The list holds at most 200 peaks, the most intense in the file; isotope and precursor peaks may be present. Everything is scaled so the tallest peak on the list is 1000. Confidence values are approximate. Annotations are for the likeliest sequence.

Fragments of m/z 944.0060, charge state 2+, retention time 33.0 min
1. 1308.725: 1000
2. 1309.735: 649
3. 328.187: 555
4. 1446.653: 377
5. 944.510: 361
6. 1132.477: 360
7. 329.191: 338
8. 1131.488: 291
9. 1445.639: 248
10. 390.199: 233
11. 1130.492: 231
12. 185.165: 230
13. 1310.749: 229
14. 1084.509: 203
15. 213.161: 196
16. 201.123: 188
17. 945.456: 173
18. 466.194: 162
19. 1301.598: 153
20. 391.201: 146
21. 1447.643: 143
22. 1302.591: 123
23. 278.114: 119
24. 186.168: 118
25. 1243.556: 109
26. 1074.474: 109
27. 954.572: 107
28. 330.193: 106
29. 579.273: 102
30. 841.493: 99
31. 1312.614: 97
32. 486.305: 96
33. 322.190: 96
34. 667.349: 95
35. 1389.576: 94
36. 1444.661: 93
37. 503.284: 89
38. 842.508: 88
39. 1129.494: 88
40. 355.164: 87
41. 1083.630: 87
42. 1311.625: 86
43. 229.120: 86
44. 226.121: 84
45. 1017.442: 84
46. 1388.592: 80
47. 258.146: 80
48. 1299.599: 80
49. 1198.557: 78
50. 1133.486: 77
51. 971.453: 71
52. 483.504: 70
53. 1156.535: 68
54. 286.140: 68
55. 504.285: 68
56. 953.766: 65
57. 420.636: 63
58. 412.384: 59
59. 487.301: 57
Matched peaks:
  355.164 int(PQE)
  391.201 int(YNL)
  466.194 b4
  486.305 y4
  579.273 b5
  841.493 y7
  954.572 y8
  1083.630 y9
  1308.725 y11
  1309.735 y11 M+1
  1310.749 y11 M+2
Candidate peptides:
- STYNLPQEIINQPITR | 0.85
Mods: none | Elemental formula: C83H135N23O27 | Explained intensity: 28% | Neutral mass: 1885.997 Da | Termini: one end was not made by the enzyme | Order not fixed by the main ion series: S1-N4, P6-Q7, I10-Q12, P13-R16

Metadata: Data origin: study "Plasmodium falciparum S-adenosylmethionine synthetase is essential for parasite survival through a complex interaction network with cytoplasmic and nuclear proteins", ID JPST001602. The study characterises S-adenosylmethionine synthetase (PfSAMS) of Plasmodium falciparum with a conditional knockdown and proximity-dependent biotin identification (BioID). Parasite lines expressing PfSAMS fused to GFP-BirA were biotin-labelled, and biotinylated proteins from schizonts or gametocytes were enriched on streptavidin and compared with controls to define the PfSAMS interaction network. Recorded for this sample: organism: Plasmodium falciparum; strain: NF54; extract: streptavidin pull-down of biotinylated proteins; method: nanoLC-MS/MS Orbitrap Exploris 480 DDA positive mode. Enzyme used for proteolysis: trypsin. The data were collected using HCD fragmentation.